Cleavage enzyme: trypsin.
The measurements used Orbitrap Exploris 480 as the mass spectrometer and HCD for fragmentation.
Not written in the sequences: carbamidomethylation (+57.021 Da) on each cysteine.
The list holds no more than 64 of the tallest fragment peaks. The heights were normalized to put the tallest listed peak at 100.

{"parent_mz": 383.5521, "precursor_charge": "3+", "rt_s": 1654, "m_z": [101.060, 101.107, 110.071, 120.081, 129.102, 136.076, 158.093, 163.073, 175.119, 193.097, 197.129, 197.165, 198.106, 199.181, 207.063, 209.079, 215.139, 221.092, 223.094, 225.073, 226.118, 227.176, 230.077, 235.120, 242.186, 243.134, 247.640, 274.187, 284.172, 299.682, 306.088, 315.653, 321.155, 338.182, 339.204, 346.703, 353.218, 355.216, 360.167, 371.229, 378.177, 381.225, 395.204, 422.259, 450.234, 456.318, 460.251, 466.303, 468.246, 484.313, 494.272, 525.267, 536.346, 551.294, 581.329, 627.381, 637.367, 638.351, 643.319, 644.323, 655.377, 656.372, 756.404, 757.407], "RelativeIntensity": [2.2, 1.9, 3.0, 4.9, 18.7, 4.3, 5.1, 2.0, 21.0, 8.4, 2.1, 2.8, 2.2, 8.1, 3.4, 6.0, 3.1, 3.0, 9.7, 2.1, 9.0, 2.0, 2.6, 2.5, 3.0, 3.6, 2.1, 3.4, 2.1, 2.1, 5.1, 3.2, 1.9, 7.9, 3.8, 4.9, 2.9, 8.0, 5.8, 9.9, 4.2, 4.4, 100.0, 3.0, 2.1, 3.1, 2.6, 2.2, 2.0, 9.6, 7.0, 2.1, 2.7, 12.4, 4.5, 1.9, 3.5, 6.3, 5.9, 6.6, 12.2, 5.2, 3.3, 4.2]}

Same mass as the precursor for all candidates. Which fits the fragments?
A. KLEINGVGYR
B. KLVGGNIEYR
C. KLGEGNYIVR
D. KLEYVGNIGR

The answer is A. Matched ions (b and y): 12 for A, 3 for B, 3 for C and 3 for D.

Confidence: 0.99
Annotated peaks: [(101.107, "a(1)"), (136.076, "Y immonium"), (158.093, "y(1)-NH3"), (175.119, "y(1)"), (193.097, "internal GY-CO"), (198.106, "y(3)++"), (215.139, "internal LE-CO"), (221.092, "internal GY"), (242.186, "b(2)"), (243.134, "internal LE"), (247.640, "y(4)++"), (299.682, "b(5)++"), (321.155, "y(2)-NH3"), (338.182, "y(2)"), (353.218, "b(3)-H2O"), (371.229, "b(3)"), (378.177, "y(3)-NH3"), (395.204, "y(3)"), (456.318, "a(4)"), (466.303, "b(4)-H2O"), (484.313, "b(4)"), (494.272, "y(4)"), (551.294, "y(5)"), (581.329, "b(5)-NH3"), (627.381, "a(6)"), (637.367, "b(6)-H2O"), (638.351, "b(6)-NH3"), (655.377, "b(6)")]